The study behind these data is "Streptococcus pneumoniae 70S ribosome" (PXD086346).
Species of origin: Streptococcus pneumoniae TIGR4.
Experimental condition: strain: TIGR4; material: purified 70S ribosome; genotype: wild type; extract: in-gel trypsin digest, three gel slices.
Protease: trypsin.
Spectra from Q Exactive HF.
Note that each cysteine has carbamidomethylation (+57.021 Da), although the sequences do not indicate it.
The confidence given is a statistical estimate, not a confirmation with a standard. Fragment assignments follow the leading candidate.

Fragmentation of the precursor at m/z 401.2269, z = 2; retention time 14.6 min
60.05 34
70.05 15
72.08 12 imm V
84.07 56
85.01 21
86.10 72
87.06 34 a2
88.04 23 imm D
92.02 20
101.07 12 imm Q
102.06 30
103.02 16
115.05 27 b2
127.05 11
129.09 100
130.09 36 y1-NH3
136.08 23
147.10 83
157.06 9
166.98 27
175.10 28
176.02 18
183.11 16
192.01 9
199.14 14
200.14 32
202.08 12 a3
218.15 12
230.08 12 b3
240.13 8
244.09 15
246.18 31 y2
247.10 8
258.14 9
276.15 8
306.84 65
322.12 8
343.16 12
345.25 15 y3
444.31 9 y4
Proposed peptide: GGDQVVVK (confidence 0.98)
Chemical formula: C34H60N10O12
Intensity explained: 22%
Cleavages seen: 5 of 7
Measured neutral mass: 800.439 Da